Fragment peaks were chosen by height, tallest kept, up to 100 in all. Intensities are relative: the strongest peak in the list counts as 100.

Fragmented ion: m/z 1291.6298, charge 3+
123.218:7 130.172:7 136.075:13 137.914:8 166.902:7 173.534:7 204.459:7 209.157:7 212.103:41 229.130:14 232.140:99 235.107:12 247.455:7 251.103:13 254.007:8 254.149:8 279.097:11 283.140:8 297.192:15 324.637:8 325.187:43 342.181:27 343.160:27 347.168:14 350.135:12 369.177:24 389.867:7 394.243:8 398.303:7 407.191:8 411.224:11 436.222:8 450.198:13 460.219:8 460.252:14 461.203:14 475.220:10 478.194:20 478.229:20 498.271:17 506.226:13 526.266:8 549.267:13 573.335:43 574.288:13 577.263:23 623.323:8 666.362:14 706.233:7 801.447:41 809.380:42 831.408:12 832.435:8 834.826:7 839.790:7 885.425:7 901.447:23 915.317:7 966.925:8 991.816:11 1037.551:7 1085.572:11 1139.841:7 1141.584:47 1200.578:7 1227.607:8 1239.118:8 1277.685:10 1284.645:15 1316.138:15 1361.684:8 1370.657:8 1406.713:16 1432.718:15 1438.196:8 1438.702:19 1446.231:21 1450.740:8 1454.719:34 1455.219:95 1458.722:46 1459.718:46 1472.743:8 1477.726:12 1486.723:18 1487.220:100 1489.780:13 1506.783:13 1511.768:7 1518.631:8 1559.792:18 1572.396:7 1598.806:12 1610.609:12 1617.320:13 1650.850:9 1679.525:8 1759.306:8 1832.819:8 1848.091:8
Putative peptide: AGVDYAPNLPPFPSPADVKETM(ox)TPGYPQDLDIIDGR
Reliability: very likely
Precursor error: +1.6 ppm
Neutral mass: 3871.868 Da
Residues whose order the peaks leave open: A1-D4, P7-L9, P11-F12, P13-T23, G25-Y26, P27-D29, L30-D31, G35-R36
Fragment annotation: y2 (232.140), y3 (347.168), y4 (460.252), y5 (573.335), y7 (801.447), y10 (1141.584), y12 (1361.684), y13 (1458.722), y24^2 (1316.138), y26^2 (1438.196), y27^2 (1486.723), b4 (343.160), b5 (506.226), b6 (577.263), b9 (901.447), y27-CH4SO^2 (1454.719), y27-H2O^2 (1477.726), a5 (478.229), a6 (549.267), APN internal (283.140), PNL internal (325.187), PPF internal (342.181), DYA internal (350.135), PPFPS internal (526.266), PPFPSP internal (623.323), PNLPPF internal (666.362), Imm-Y (136.075), y26^2 iso1 (1438.702), y27-CH4SO^2 iso1 (1455.219), y13 iso1 (1459.718)

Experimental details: Species sampled: Homo sapiens. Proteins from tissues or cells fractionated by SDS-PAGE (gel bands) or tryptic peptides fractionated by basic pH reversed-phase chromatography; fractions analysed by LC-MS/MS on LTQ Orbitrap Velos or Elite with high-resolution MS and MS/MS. Conditions of this sample: clinical group: histologically normal; time: fetal; material: ovary; extract: basic reversed-phase peptide fractionation; method: basic reversed-phase fractionation, LTQ Orbitrap Elite; fraction: 18. Digestion enzyme: trypsin. Fragmentation type: HCD.